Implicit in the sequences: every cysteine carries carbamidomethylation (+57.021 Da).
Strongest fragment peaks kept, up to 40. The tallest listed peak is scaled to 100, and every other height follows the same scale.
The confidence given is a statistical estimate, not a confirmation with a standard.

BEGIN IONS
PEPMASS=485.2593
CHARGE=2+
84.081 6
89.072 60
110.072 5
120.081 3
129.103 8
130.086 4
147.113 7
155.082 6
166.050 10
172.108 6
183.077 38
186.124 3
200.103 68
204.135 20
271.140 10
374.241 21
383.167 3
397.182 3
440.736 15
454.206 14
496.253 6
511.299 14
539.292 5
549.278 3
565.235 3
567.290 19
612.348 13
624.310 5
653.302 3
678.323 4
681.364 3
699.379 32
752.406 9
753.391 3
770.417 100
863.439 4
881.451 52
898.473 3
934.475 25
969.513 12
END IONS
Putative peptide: AQASTHGIGK
Chance of being right: 0.99
Modified residues: none; Chemical formula: C40H68N14O14; Calculated monoisotopic mass: 968.5039 Da; Share of listed intensity explained: 73%; Bond coverage: 9 of 9; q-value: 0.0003; From protein: Phosphoglycerate kinase (pgk, A0A6S5JWX2); Residues: 147-156; Protein's organism: Enterobacter cloacae; Measured neutral mass: 968.504 Da
Peak assignments:
147.113: y1
204.135: y2
374.241: y4
511.299: y5
612.348: y6
699.379: y7
770.417: y8
898.473: y9
200.103: b2
271.140: b3
653.302: b7
129.103: y1-18
130.086: y1-17
186.124: y2-18
681.364: y7-18
752.406: y8-18
753.391: y8-17
881.451: y9-17
440.736: y9-18^2
183.077: b2-17
172.108: a2
969.513: precursor
383.167: internal-STHG
397.182: internal-ASTH
84.081: K-17 immonium
110.072: H immonium

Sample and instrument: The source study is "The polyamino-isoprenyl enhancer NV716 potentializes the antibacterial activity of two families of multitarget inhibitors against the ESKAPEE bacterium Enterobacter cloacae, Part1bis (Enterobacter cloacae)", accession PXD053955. Taxon: Enterobacter cloacae. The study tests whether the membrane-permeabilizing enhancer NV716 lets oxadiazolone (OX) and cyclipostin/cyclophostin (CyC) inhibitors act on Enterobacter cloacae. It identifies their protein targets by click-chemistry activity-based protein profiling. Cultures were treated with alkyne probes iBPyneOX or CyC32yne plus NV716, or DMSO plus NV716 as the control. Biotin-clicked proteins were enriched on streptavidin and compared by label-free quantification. Cells treated overnight with probe plus NV716 were bead-lysed, clicked to desthiobiotin-PEG3-azide and enriched on streptavidin. Proteins ran briefly into a NuPAGE gel and were trypsin digested. LC-MS/MS ran on a Q Exactive Plus with HCD, label-free quantification. Sample conditions: strain: ATCC 23355; material: cell lysate; extract: streptavidin enrichment of click-labelled proteins. The proteins underwent trypsin digestion. Instrument used: Q Exactive Plus. The peak lists were processed by MaxQuant, which moves fragments of known charge to their 1+ m/z.